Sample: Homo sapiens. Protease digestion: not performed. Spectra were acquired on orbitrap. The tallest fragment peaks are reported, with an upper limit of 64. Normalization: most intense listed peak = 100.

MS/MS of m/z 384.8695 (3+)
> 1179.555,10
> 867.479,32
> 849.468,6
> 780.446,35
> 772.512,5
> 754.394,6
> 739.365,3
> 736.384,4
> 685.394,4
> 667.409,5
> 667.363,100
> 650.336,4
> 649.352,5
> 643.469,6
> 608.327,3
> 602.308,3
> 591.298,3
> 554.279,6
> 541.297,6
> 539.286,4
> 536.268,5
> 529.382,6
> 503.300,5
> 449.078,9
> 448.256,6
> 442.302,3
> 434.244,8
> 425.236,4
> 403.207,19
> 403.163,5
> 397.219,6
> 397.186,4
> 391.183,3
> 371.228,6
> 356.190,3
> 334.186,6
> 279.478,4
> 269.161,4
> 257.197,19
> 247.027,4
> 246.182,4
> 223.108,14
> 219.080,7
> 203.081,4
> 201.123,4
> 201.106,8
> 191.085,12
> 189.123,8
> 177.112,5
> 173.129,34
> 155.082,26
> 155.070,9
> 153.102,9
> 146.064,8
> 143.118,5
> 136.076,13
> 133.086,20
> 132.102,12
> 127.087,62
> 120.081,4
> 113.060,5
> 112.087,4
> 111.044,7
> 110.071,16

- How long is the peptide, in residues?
  Peptide length = 12 residues.

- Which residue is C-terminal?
  Leucine or isoleucine, symbol L/I.

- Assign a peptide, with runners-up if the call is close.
  GPMSLGGRHAGL (almost certain)

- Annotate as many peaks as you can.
  110.071 [imm(H)]; 112.087 [imm(R-NH3)]; 127.087 [a2]; 132.102 [y1]; 155.082 [b2]; 173.129 [internal SL-CO]; 189.123 [y2]; 191.085 [internal MS-CO]; 201.123 [internal SL]; 219.080 [internal MS]; 334.186 [y7++]; 397.219 [y4]; 425.236 [y9-H2O++]; 434.244 [y9++]; 539.286 [y11-H2O++]; 650.336 [y7-NH3]; 667.363 [y7]; 780.446 [y8]; 849.468 [y9-H2O]; 867.479 [y9]

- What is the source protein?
  Transcription factor E2-alpha (TCF3, P15923), residues 431 to 442.

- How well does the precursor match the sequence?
  By calculation the m/z is 384.8696, which means an error of -0.3 ppm.

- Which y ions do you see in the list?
  y1, y2, y4, y7, y8 and y9.

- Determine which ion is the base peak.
  For m/z 667.363, the assignment is y7: the last 7 residues (GGRHAGL), charge 1+.